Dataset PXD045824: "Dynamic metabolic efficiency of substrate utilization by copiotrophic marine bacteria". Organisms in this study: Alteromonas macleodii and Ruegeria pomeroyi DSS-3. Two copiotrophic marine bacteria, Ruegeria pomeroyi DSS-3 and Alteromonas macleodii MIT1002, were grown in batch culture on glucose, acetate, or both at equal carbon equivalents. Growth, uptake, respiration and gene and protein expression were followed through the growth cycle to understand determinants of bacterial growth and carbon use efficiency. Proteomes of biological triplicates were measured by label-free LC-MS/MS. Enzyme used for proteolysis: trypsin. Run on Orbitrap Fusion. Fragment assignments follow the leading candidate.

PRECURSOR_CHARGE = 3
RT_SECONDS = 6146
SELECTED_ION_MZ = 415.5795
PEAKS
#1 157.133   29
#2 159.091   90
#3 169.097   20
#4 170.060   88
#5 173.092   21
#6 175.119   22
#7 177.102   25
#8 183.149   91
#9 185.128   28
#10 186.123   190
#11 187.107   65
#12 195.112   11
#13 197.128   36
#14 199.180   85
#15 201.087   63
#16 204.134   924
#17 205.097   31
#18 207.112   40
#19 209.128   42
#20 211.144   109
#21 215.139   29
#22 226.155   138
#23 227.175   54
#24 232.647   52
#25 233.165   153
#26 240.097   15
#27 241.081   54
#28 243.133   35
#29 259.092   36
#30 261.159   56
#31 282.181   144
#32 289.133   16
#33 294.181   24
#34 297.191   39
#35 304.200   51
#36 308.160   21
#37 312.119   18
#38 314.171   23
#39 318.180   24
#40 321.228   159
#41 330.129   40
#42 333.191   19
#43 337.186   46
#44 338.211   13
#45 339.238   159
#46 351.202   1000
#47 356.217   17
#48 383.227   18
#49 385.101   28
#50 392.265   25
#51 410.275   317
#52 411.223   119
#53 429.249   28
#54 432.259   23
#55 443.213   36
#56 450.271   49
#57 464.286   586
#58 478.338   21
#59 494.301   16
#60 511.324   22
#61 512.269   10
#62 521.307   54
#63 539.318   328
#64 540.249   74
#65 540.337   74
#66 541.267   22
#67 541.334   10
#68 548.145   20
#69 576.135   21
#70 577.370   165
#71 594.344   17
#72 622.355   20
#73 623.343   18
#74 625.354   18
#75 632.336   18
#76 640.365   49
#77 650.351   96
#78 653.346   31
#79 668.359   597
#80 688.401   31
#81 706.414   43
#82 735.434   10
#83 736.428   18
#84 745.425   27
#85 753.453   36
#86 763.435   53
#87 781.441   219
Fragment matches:
157.13,int. LA-CO
173.09,int. AE-CO
177.10,int. FG-CO
183.15,int. PL-CO
185.13,int. LA
186.12,y2-H2O
187.11,y2-NH3
197.13,b4-NH3++
199.18,int. LL-CO
201.09,int. AE
204.13,y2
205.10,int. FG
209.13,b2-NH3
211.14,int. PL
215.14,int. EL-CO
226.16,b2
227.18,int. LL
232.65,y4++
241.08,int. EE-H2O
243.13,int. EL
259.09,int. EE
261.16,b5-H2O++
282.18,int. PLA
312.12,int. AEE-H2O
314.17,int. LAE
318.18,int. LFG
321.23,b3-H2O
330.13,int. AEE
333.19,y3-H2O
339.24,b3
351.20,y3
356.22,int. ELL
392.27,b4-H2O
410.28,b4
411.22,int. PLAE
443.21,int. LAEE
464.29,y4
511.32,a5
521.31,b9++
539.32,b5
577.37,y5
640.37,a6
650.35,b6-H2O
653.35,int. PLAEEL
668.36,b6
688.40,y6-H2O
706.41,y6
753.45,a7
763.44,b7-H2O
781.44,b7
Match: KPLAEELLFGK (confidence 0.99)
Formula: C59H97N13O16; Calculated monoisotopic mass: 1243.7176 Da; Share of listed intensity explained: 85%; Organism: Ruegeria pomeroyi; Measured neutral mass: 1243.717 Da